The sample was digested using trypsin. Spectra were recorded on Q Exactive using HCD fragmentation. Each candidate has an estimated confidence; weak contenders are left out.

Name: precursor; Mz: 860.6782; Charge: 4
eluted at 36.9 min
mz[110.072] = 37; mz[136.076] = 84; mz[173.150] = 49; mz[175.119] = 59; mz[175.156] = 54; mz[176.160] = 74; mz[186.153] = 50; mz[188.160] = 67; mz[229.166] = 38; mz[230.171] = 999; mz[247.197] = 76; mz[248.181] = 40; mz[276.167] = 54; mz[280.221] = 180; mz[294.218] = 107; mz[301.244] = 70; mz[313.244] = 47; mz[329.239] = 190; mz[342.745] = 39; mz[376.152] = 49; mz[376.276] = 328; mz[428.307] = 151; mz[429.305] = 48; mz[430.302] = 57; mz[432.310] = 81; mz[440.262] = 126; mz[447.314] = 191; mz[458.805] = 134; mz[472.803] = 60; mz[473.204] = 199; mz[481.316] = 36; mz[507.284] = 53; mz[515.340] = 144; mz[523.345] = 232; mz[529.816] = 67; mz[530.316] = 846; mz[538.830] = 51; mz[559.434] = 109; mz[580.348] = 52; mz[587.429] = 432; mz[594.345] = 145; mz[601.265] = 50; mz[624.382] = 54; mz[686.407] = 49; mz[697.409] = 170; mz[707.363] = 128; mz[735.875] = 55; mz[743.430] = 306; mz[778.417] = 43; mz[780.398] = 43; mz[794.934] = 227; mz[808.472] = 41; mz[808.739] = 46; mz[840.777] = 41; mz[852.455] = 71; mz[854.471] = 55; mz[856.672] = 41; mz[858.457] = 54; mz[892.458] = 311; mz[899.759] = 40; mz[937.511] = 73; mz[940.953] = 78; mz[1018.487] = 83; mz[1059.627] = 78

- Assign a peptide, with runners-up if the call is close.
  (tmt)-K(tmt)PPYDQPC(cam)DK(tmt)ETC(cam)DC(cam)DGYFK(tmt) - secure

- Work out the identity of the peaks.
  376.276 (y1 +K(tmt)) | 523.345 (y2 +F) | 686.407 (y3 +Y) | 743.430 (y4 +G) | 858.457 (y5 +D) | 1018.487 (y6 +C(cam)) | 940.953 (y11^2) | 587.429 (b1 +(tmt)-K(tmt)) | 294.218 (b1^2) | 342.745 (b2^2 +P) | 472.803 (b4^2 +PY) | 1059.627 (b5 +D) | 530.316 (b5^2) | 594.345 (b6^2 +Q) | 780.398 (b9^2 +PC(cam)D) | 899.759 (b16^3) | 559.434 (a1) | 376.152 (int. PYD) | 473.204 (int. PPYD) | 601.265 (int. PPYDQ) | 136.076 (immonium Y) | 230.171 (whole tag)

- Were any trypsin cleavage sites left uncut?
  Missed cleavage count: 1; located after K10.